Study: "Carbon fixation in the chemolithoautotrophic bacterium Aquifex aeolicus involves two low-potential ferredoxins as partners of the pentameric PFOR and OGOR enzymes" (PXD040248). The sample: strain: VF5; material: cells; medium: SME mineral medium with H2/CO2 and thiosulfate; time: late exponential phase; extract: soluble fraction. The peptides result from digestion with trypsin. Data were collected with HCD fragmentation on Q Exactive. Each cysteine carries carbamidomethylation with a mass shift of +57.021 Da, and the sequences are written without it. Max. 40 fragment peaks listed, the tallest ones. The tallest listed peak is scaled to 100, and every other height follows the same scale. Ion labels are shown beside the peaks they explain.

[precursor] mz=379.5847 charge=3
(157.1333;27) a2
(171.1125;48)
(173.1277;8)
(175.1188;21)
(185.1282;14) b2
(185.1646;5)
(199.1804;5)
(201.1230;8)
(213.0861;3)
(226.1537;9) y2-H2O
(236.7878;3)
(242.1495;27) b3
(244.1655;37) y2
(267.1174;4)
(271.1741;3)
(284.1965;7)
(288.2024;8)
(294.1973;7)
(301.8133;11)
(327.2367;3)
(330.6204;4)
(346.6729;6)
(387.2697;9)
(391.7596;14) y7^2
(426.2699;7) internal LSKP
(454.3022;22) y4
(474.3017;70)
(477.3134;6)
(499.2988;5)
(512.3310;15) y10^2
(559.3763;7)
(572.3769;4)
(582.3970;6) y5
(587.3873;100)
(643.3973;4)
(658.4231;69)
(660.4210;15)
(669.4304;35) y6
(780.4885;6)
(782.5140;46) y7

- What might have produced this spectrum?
  IAGILSKPLPK
Confidence: 99%
Another precursor seems to contribute: VALSVLR [z=2] - 171.1125 = b2, 175.1188 = y1, 284.1965 = b3, 288.2024 = y2, 387.2697 = y3, 474.3017 = y4, 587.3873 = y5, 658.4231 = y6